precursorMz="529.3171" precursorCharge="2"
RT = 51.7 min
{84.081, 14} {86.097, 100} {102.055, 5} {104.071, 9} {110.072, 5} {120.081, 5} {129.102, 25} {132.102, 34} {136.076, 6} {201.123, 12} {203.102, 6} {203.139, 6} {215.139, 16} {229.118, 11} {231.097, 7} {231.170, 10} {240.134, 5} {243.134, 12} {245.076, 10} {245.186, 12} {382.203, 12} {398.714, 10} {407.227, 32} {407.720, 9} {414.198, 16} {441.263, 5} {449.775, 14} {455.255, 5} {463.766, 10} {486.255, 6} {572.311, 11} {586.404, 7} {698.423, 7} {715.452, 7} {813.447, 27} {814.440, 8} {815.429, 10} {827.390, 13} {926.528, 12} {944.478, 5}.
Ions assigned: y1 132.102; y2 245.186; b6 698.423; b7 813.447; b7 2+ 407.227; b8 926.528; b8 2+ 463.766; b2-H2O 240.134; b7-NH3 2+ 398.714; b8-NH3 2+ 455.255; int(DI-CO) 201.123; int(DI) 229.118; imm(K-NH3) 84.081; imm(L/I) 86.097; imm(E) 102.055
Likeliest peptide: KEKVNVDII
Match confidence: highly likely, 90%
Chemical formula: C47H84N12O15
Explained intensity: 55%
Cleavages seen: 3 of 8
Order taken from the database: K1-V6

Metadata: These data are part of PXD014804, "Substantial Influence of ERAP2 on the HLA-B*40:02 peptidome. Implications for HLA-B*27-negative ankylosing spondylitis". The specimen is from Homo sapiens. Conditions of this sample: strain: HMy2.C1R transfected with HLA-B*40:02; material: B lymphoblastoid cells; extract: HLA class I-bound peptides (W6/32 immunoaffinity, acid elution). Note that the peptides were measured with no protease digestion. For these measurements the instrument was Q Exactive and fragmentation was done by HCD.